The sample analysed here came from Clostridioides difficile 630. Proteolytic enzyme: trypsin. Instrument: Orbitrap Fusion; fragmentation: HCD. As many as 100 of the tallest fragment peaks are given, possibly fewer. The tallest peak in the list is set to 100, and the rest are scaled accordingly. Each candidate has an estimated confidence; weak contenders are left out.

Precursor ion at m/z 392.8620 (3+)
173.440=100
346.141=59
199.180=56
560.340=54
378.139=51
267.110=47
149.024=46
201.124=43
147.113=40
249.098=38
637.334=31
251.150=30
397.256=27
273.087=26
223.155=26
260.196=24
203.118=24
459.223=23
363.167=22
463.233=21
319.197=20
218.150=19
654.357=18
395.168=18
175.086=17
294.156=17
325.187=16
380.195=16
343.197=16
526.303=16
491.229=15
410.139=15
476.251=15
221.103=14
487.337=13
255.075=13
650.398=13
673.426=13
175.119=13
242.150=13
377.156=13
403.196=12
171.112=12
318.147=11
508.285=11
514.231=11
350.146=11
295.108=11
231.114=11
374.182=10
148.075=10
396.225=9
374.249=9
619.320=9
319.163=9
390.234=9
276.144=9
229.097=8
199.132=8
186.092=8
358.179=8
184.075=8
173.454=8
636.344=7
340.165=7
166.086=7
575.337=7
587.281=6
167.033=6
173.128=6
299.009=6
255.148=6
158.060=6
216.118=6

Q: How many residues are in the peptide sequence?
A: Length: 9 residues.

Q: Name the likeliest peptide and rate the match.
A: M(ox)FDIQEHLK [confident, 99%]

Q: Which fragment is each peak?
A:
147.113 → y1
199.132 → y3++
231.114 → b2-CH4SO
260.196 → y2
295.108 → b2
346.141 → b3-CH4SO
397.256 → y3
410.139 → b3
459.223 → b4-CH4SO
508.285 → y4-H2O
526.303 → y4
587.281 → b5-CH4SO
636.344 → y5-H2O
637.334 → y5-NH3
654.357 → y5

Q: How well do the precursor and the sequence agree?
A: The m/z calculates to 392.8621, so the error is -0.3 ppm.

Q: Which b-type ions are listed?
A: b2 and b3.

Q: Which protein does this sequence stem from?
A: UvrABC system protein C (uvrC, Q180Q8), residues 1 to 9.

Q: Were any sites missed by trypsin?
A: No, none.